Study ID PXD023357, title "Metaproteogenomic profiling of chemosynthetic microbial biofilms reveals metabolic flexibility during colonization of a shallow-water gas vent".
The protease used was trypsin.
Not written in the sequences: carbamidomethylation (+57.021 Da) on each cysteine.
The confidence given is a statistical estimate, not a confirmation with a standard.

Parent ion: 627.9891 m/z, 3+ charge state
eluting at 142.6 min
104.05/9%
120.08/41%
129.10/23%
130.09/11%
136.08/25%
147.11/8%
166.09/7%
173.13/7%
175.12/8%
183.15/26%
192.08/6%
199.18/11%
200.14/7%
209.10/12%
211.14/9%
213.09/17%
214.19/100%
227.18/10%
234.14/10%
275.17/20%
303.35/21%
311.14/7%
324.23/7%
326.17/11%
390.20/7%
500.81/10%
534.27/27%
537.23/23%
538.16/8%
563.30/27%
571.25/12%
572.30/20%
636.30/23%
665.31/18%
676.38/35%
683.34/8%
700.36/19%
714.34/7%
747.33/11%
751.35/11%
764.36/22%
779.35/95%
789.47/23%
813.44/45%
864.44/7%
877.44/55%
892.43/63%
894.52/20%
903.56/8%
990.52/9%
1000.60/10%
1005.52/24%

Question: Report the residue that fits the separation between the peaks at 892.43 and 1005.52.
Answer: Gap: 113.09 | Match: leucine or isoleucine (L/I) | Residue mass: 113.08

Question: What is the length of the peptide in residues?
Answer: Number of residues: 17.

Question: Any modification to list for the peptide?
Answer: Yes, the peptide has oxidation on M13.

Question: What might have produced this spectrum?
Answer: AHPDIMNILLQVM[Oxidation]DGAK, high, 99%

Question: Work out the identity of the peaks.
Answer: 104.05 [immonium M], 129.10 [y1-18], 130.09 [y1-17], 147.11 [y1], 199.18 [internal IL-28], 200.14 [y2-18], 209.10 [b2], 213.09 [internal PD], 227.18 [internal IL], 275.17 [y3], 326.17 [internal PDI], 390.20 [y4], 534.27 [b5], 537.23 [y5], 571.25 [internal PDIMN], 572.30 [y6-64], 636.30 [y6], 665.31 [b6], 700.36 [y7-64], 747.33 [y7-17], 764.36 [y7], 779.35 [b7], 813.44 [y8-64], 864.44 [a8], 877.44 [y8], 892.43 [b8], 990.52 [y9], 1005.52 [b9]

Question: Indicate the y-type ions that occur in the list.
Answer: y1, y3, y4, y5, y6, y7, y8 and y9.

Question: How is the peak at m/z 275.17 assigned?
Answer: The ion y3 gives the peak at m/z 275.17; it corresponds to the last 3 residues (GAK), charge 1+.

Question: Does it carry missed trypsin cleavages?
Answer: Count: 0.

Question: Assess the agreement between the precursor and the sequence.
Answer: The mass error is -1.8 ppm, as the calculated m/z is 627.9902.